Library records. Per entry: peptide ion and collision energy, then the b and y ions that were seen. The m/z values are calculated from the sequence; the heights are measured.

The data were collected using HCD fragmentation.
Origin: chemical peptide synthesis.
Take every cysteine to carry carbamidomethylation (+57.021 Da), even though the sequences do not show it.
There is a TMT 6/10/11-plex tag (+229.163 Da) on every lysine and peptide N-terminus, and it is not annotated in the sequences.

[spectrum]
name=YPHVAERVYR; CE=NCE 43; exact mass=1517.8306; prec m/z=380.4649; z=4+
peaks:
* 175.1190/290 y1
* 297.1795/60 y4^2+
* 314.1762/70 b3^2+
* 338.1823/110 y2
* 361.7008/10 y5^2+
* 363.7104/10 b4^2+
* 393.2336/1000 b1
* 397.2194/130 y6^2+
* 437.2507/110 y3
* 446.7536/140 y7^2+
* 490.2863/100 b2
* 515.2831/40 y8^2+
* 591.3351/20 b8^2+
* 627.3452/40 b3

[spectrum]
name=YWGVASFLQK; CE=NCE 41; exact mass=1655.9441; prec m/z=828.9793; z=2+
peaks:
* 376.2757/520 y1
* 393.2336/1000 b1
* 504.3343/380 y2
* 579.3129/300 b2
* 617.4184/260 y3
* 636.3343/700 b3
* 735.4027/420 b4
* 764.4868/130 y4
* 806.4398/280 b5
* 851.5188/180 y5
* 893.4719/250 b6
* 922.5559/190 y6
* 1021.6243/40 y7
* 1040.5403/80 b7
* 1078.6458/110 y8
* 1153.6244/50 b8
* 1264.7251/70 y9
* 1281.6830/20 b9

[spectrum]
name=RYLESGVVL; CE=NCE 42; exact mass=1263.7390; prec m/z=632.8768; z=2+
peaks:
* 132.1019/110 y1
* 231.1703/200 y2
* 386.2713/120 b1
* 396.2343/200 b4^2+
* 439.7503/250 b5^2+
* 468.2610/1000 b6^2+
* 517.7952/300 b7^2+
* 549.3347/30 b2
* 567.3295/40 b8^2+
* 662.4187/30 b3
* 791.4613/110 b4
* 878.4933/70 b5
* 879.4822/30 y8
* 935.5148/780 b6
* 1034.5833/200 b7

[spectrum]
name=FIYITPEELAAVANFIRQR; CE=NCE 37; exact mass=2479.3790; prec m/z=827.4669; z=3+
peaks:
* 175.1190/340 y1
* 303.1775/120 y2
* 377.2386/710 b1
* 417.2407/50 y6^2+
* 452.7592/90 y7^2+
* 459.2786/50 y3
* 490.3227/550 b2
* 502.2934/50 y8^2+
* 537.8120/60 y9^2+
* 572.3627/30 y4
* 573.3306/130 y10^2+
* 629.8726/220 y11^2+
* 653.3860/630 b3
* 694.3939/200 y12^2+
* 719.4311/40 y5
* 766.4701/610 b4
* 807.4415/460 y14^2+
* 833.4741/80 y6
* 857.9654/230 y15^2+
* 867.5178/1000 b5
* 904.5112/120 y7
* 914.5074/220 y16^2+
* 996.0391/400 y17^2+
* 1003.5796/90 y8
* 1052.5811/250 y18^2+
* 1074.6167/60 y9
* 1089.6117/50 b17^2+
* 1093.6132/100 b7
* 1145.6538/80 y10
* 1153.6410/80 b18^2+
* 1222.6558/200 b8

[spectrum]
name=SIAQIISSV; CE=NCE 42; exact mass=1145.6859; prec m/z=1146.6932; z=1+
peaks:
* 205.1183/20 y2
* 317.2022/1000 b1
* 430.2863/710 b2
* 501.3234/940 b3
* 629.3820/970 b4
* 742.4661/120 b5
* 855.5501/20 b6

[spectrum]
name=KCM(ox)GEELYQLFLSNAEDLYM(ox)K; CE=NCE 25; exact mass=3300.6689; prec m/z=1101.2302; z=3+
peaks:
* 376.2757/143 y1
* 523.3112/143 y2
* 686.3745/286 y3
* 743.3777/143 b8^2+
* 799.4586/143 y4
* 807.4070/571 b9^2+
* 863.9490/857 b10^2+
* 914.4855/143 y5
* 937.4833/1000 b11^2+
* 994.0253/1000 b12^2+
* 1037.5413/428 b13^2+
* 1043.5281/286 y6
* 1080.5582/428 b5
* 1094.5627/286 b14^2+
* 1114.5652/286 y7
* 1130.0813/428 b15^2+
* 1194.6027/286 b16^2+
* 1228.6082/286 y8
* 1252.1161/286 b17^2+
* 1308.6581/286 b18^2+
* 1315.6401/571 y9
* 1428.7242/286 y10
* 1575.7926/143 y11

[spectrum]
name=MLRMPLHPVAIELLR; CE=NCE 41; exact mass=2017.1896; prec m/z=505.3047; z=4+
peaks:
* 175.1190/330 y1
* 288.2030/60 y2
* 315.7016/160 b3^2+
* 361.2107/60 b1
* 370.2155/50 b7^3+
* 381.2218/50 b4^2+
* 401.2871/200 y3
* 402.5665/10 b8^3+
* 429.7482/110 b5^2+
* 435.5893/10 b9^3+
* 455.7896/20 y8^2+
* 459.2683/20 b10^3+
* 474.2948/50 b2
* 486.2902/510 b6^2+
* 524.3191/30 y9^2+
* 530.3297/270 y4
* 554.8197/1000 b7^2+
* 603.3461/40 b8^2+
* 615.3666/10 b14^3+
* 630.3959/30 b3
* 643.4138/200 y5
* 652.8802/50 b9^2+
* 688.3988/40 b10^2+
* 714.4509/700 y6
* 813.5193/160 y7
* 858.4891/10 b5
* 910.5720/80 y8
* 971.5732/90 b6

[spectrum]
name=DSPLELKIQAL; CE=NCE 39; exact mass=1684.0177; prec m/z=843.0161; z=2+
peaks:
* 132.1019/40 y1
* 331.1976/10 y3
* 345.1971/1000 b1
* 432.2292/520 b2
* 529.2819/50 b3
* 621.3789/820 b7^2+
* 627.4052/20 y9^2+
* 642.3660/220 b4
* 677.9210/250 b8^2+
* 741.9503/360 b9^2+
* 771.4086/560 b5
* 777.4688/100 b10^2+
* 801.5396/170 y5
* 884.4927/240 b6
* 914.6236/90 y6
* 1043.6663/40 y7
* 1156.7502/20 y8
* 1241.7506/20 b7
* 1253.8031/60 y9
* 1340.8351/50 y10

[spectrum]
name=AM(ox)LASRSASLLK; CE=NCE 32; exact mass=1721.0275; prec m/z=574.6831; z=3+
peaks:
* 245.1835/17 y2^2+
* 301.2073/271 b1
* 301.7256/34 y3^2+
* 345.2416/17 y4^2+
* 376.2757/898 y1
* 438.2522/424 b6^2+
* 448.2427/102 b2
* 481.7682/119 b7^2+
* 489.3598/1000 y2
* 502.3267/136 y7^2+
* 517.2867/85 b8^2+
* 545.8427/102 y8^2+
* 560.8027/119 b9^2+
* 561.3268/186 b3
* 581.3613/305 y9^2+
* 602.4438/373 y3
* 617.3448/153 b10^2+
* 632.3639/237 b4
* 637.9033/305 y10^2+
* 673.8868/203 b11^2+
* 689.4759/491 y4
* 711.4210/220 y11^2+
* 719.3959/102 b5
* 760.5130/271 y5
* 847.5450/441 y6
* 1346.7664/51 b11

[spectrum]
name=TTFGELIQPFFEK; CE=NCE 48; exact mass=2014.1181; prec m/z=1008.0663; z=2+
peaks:
* 331.2179/450 b1
* 376.2757/370 y1
* 432.2656/370 b2
* 505.3183/180 y2
* 579.3340/210 b3
* 636.3555/340 b4
* 652.3867/130 y3
* 765.3980/1000 b5
* 799.4551/60 y4
* 878.4821/330 b6
* 896.5079/140 y5
* 991.5662/90 b7
* 1119.6248/20 b8

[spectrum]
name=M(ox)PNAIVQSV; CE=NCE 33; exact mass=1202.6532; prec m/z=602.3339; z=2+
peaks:
* 118.0863/120 y1
* 205.1183/340 y2
* 333.1768/130 y3
* 377.2056/160 b1
* 432.2453/30 y4
* 588.3013/90 b3
* 659.3384/860 b4
* 772.4225/1000 b5
* 871.4909/500 b6
* 999.5494/110 b7